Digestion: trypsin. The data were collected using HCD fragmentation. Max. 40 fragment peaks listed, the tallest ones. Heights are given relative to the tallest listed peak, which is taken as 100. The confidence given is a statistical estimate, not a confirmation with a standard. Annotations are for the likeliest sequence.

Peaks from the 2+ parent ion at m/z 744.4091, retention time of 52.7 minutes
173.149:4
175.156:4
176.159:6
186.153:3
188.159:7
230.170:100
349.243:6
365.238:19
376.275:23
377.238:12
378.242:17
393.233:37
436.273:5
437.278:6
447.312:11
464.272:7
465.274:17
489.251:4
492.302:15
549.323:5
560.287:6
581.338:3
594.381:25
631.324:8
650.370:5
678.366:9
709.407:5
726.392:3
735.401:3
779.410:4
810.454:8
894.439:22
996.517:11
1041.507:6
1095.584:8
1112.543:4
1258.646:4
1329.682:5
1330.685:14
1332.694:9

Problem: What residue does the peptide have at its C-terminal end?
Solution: Lysine, symbol K.

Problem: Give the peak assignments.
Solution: {"376.275": "y1", "447.312": "y2", "594.381": "y3", "709.407": "y4", "810.454": "y5", "996.517": "y7", "1095.584": "y8", "393.233": "b1", "492.302": "b2", "549.323": "b3", "678.366": "b4", "779.410": "b5", "894.439": "b6", "1041.507": "b7", "1112.543": "b8", "365.238": "a1", "650.370": "a4", "735.401": "p-18^2+", "230.170": "intact tag"}

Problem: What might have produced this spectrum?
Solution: (+229.16)-YVGETDFAK(+229.16)
Est. probability: 99%
Also possible: none